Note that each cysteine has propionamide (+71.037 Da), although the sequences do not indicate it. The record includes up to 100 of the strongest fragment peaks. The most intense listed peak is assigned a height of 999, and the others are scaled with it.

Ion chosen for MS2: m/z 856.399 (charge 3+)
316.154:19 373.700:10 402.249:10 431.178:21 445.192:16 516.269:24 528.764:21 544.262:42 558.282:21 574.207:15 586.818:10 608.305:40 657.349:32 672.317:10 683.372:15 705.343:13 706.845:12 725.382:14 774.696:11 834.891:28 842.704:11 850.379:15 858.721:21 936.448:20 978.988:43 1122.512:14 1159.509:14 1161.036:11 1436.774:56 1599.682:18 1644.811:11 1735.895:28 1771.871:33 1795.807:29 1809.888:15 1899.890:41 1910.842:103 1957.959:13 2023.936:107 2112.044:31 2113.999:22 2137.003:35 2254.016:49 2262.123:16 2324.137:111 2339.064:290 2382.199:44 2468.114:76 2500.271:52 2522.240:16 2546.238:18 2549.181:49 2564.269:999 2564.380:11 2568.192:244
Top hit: VESDLLDQEEMVDKPDIGSYER
Confidence: 90%
Also possible: none found
Mods: none
Matched intensity: 27%
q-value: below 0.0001
Source protein: DmX-like protein 2 (DMXL2, Q8TDJ6)
Organism: Homo sapiens
Observed mass: 2566.175 Da
Order taken from the database: Q8-E10, M11-K14, P15-R22
Assignments:
316.154 b3
431.178 b4
445.192 internal ESDL
516.269 a5
544.262 b5
657.349 b6
705.343 y12^2
936.448 y8
1161.036 y20-H2O^2
1795.807 y15
1910.842 y16
2023.936 y17
2137.003 y18
2339.064 y20
2468.114 y21

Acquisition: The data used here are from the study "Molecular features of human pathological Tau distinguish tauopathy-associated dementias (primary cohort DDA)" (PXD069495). The sample material stems from Homo sapiens. Recorded for this sample: material: cerebral cortex; clinical group: Alzheimer disease; extract: sarkosyl-insoluble fraction. The proteins had been digested by trypsin. Spectrometer: timsTOF Pro.